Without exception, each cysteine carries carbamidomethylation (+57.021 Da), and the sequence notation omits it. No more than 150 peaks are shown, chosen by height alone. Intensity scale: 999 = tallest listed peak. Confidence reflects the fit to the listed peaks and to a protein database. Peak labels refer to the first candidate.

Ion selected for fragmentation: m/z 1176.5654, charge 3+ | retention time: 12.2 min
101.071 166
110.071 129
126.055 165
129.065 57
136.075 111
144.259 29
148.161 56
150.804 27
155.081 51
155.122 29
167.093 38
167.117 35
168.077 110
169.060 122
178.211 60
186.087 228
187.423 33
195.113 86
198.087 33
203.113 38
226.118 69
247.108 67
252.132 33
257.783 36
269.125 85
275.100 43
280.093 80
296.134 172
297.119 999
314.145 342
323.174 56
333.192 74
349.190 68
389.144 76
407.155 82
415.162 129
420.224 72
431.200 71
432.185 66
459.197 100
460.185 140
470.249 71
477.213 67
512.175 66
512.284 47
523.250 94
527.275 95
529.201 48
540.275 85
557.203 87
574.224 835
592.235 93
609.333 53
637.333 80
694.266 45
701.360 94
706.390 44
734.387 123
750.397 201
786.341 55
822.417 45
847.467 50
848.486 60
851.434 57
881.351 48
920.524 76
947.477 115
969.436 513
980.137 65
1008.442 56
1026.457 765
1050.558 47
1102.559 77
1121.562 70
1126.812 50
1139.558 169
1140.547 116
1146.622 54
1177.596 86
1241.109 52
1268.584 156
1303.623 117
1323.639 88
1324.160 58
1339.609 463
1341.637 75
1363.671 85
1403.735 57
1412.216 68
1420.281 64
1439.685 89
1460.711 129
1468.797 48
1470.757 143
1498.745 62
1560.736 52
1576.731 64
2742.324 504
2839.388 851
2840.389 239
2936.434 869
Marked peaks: 333.192 y_2+, 470.249 y_3+, 527.275 y_4+, 969.436 y_8+, 1026.457 y_9+, 1268.584 y_11+, 1339.609 y_12+, 2742.324 y_27+, 2839.388 y_28+, 2936.434 y_29+, 186.087 b_2+, 314.145 b_3+, 477.213 b_4+, 592.235 b_5+, 786.341 b_7+, 168.077 b_2-H2O+, 169.060 b_2-NH3+, 296.134 b_3-H2O+, 297.119 b_3-NH3+, 459.197 b_4-H2O+, 460.185 b_4-NH3+, 574.224 b_5-H2O+, 101.071 a_1+, 129.065 internal GA, 155.081 internal PG, 167.117 internal PP-CO, 195.113 internal PP, 226.118 internal PGA, 252.132 internal PPG, 407.155 internal QYD, 420.224 internal PPPGA, 540.275 internal PGASNI, 110.071 immonium H, 136.075 immonium Y, 2840.389 y_28+ isotope
Best candidate: QGQYDPPPGASNILGLEASGHVAELGPGCQGHWK
Posterior probability: 90%
Not ruled out: nothing close
Modified residues: only the fixed ones
Molecular formula: C154H231N45O49S
Intensity explained: 65%
Cleavages seen: 13 of 33
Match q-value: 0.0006

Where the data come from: The peptides come from proteins digested with trypsin. Acquisition instrument: Orbitrap Fusion Lumos.